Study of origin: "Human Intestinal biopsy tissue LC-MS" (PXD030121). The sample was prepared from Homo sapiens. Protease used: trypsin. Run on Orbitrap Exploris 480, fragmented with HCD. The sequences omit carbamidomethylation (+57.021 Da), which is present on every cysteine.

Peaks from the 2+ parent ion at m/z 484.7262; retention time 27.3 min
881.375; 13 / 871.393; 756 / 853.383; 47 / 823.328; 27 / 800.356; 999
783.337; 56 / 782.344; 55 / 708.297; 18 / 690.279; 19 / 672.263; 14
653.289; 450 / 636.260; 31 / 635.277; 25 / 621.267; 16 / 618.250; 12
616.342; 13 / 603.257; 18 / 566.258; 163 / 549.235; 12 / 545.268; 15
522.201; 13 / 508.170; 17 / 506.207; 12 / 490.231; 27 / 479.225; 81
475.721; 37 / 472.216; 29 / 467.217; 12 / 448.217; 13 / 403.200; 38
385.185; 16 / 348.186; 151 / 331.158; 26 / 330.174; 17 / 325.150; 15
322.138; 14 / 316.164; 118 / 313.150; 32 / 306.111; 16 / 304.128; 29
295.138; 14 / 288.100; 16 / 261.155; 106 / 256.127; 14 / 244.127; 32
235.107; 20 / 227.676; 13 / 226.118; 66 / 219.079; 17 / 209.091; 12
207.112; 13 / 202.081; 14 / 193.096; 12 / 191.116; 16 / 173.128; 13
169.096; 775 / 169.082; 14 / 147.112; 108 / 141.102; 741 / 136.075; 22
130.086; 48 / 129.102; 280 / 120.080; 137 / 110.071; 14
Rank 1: PAFSSMSNK (confidence 99%)
Modified residues: none
Precursor mass error: -5.6 ppm
Share of listed intensity explained: 93%
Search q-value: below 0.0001
Cleavage: one end was not made by the enzyme
Order not shown by the fragments: none
Labelled peaks: 120.08: imm F; 129.10: y1-H2O; 130.09: y1-NH3; 141.10: a2; 147.11: y1; 169.10: b2; 202.08: int(SN); 207.11: int(FS-CO); 219.08: int(SM); 235.11: int(FS); 244.13: y2-NH3; 261.16: y2; 288.10: int(SSM-H2O); 304.13: int(FSS-H2O); 306.11: int(SSM); 316.16: b3; 322.14: int(FSS); 330.17: y3-H2O; 331.16: y3-NH3; 348.19: y3; 385.19: b4-H2O; 403.20: b4; 472.22: b5-H2O; 475.72: prec-H2O++; 479.23: y4; 490.23: b5; 549.24: y5-NH3; 566.26: y5; 603.26: b6-H2O; 621.27: b6; 635.28: y6-H2O; 636.26: y6-NH3; 653.29: y6; 708.30: b7; 782.34: y7-H2O; 783.34: y7-NH3; 800.36: y7; 853.38: y8-H2O; 871.39: y8